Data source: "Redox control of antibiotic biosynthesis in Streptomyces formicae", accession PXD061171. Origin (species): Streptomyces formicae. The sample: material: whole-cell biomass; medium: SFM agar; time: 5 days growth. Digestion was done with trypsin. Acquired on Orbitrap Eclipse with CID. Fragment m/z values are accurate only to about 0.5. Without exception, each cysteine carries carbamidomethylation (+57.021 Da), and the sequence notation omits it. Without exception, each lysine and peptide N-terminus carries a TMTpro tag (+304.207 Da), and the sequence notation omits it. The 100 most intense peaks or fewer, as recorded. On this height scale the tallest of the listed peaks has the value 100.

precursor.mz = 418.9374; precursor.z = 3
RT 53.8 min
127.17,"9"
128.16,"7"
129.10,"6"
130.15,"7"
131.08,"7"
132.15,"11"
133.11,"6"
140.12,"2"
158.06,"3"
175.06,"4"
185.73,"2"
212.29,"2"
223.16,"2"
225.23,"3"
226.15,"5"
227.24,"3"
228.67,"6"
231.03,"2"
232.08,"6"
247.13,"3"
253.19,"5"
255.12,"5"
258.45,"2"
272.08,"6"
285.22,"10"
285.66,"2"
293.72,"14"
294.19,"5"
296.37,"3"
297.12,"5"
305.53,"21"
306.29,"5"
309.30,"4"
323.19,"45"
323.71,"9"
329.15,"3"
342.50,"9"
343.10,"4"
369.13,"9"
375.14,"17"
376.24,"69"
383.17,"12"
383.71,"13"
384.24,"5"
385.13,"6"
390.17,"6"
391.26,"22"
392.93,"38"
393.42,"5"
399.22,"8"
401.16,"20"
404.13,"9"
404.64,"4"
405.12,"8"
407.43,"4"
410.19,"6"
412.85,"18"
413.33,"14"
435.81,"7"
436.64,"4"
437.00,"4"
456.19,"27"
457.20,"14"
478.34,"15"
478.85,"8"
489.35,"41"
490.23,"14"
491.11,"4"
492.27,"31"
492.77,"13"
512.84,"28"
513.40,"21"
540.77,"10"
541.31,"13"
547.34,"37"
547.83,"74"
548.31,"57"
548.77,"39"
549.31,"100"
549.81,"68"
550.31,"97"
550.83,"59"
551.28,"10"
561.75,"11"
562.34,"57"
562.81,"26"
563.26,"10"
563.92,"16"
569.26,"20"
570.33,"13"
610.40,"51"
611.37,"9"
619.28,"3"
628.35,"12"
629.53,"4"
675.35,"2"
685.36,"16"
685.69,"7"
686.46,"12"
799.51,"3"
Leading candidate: ALRPQLPR
Reliability: very high
Other possibilities: none
Mods: only the fixed ones; Formula: C50[13C]7H100N16[15N]2O13; Theoretical neutral mass: 1253.7893 Da; Bond coverage: 7 of 7; Protein's organism: Streptomyces formicae; Observed mass: 1253.790 Da
Peaks accounted for:
y1	175.06
y2	272.08
y4	513.40
y5	610.40
y6++	383.71
b1	376.24
b2	489.35
b3++	323.19
b5++	435.81
b6++	492.27
b7++	540.77
y1-NH3	158.06
y2-NH3	255.12
b2 isotope	490.23
y5 isotope	611.37